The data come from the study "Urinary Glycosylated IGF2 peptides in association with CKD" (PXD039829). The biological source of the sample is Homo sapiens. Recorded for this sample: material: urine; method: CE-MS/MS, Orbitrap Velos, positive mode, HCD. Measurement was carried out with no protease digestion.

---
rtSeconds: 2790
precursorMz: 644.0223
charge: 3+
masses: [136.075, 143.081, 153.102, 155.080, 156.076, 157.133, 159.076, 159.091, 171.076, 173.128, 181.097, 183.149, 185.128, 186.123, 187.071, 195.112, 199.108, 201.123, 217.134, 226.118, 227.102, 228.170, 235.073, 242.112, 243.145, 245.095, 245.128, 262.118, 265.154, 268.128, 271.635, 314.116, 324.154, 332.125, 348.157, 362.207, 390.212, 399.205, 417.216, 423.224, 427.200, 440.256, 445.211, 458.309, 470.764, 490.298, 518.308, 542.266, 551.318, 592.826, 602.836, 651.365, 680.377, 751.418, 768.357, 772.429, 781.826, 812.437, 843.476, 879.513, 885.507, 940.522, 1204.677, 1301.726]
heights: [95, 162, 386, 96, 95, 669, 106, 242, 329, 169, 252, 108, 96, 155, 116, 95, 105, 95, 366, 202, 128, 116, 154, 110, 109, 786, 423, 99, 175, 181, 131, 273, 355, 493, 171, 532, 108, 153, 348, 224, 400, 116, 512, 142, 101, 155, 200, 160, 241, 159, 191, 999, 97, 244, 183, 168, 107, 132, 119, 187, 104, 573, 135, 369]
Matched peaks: 157.133 [a2] | 185.128 [b2] | 265.154 [y2] | 314.116 [internal PM[Oxidation]S-H2O] | 324.154 [internal PPE] | 332.125 [internal PM[Oxidation]S] | 348.157 [internal M[Oxidation]SI] | 362.207 [y3] | 390.212 [internal KFN] | 423.224 [internal PPEV] | 440.256 [y7++] | 445.211 [internal IPM[Oxidation]S] | 490.298 [y4] | 518.308 [internal KFNK] | 542.266 [internal PM[Oxidation]SIP] | 551.318 [internal PPEVK] | 602.836 [y10++] | 651.365 [y11++] | 751.418 [y6] | 879.513 [y7] | 1204.677 [y10] | 1301.726 [y11]
First choice: AIPM[Oxidation]SIPPEVKFNKPFV (0.99)
Precursor mass error: +0.9 ppm
Matched intensity: 45%
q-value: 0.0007
Protein: Alpha-1-antitrypsin (SERPINA1, P01009)
Position in protein: 379-395
Protein's organism: Homo sapiens